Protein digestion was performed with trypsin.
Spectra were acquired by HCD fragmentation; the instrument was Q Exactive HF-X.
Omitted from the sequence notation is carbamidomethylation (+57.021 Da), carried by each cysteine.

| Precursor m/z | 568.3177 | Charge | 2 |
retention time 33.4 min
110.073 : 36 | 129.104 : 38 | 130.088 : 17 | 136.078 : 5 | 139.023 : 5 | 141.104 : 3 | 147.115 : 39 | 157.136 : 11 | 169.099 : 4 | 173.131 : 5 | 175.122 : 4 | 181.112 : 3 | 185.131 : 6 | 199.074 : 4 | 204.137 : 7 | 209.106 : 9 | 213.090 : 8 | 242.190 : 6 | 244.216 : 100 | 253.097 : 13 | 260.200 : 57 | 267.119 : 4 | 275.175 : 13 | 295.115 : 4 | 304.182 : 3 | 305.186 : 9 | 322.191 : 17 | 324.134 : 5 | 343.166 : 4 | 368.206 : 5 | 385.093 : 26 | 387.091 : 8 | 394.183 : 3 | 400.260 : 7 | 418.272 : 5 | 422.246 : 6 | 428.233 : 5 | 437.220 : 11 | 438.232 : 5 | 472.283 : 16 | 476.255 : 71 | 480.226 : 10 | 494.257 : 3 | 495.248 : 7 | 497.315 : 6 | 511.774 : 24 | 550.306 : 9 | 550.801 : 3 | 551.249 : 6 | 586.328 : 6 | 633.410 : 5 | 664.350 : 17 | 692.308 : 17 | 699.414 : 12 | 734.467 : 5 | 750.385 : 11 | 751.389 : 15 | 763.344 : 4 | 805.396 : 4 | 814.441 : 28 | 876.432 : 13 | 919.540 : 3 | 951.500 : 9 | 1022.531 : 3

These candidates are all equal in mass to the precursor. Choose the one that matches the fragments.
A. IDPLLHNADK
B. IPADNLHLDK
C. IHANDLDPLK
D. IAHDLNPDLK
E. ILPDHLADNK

D.

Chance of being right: 99%
Interpreted peaks: 110.073 [immonium H] | 129.104 [y1-H2O] | 130.088 [y1-NH3] | 147.115 [y1] | 157.136 [a2] | 181.112 [int(AH-CO)] | 185.131 [b2] | 209.106 [int(AH)] | 213.090 [int(PD)] | 242.190 [y2-H2O] | 253.097 [int(HD)] | 260.200 [y2] | 304.182 [b3-H2O] | 322.191 [b3] | 324.134 [int(AHD)] | 343.166 [int(DLN)] | 437.220 [b4] | 472.283 [y4] | 476.255 [y8++] | 480.226 [int(HDLN)] | 511.774 [y9++] | 550.306 [b5] | 586.328 [y5] | 664.350 [b6] | 699.414 [y6] | 814.441 [y7] | 876.432 [b8] | 951.500 [y8] | 1022.531 [y9]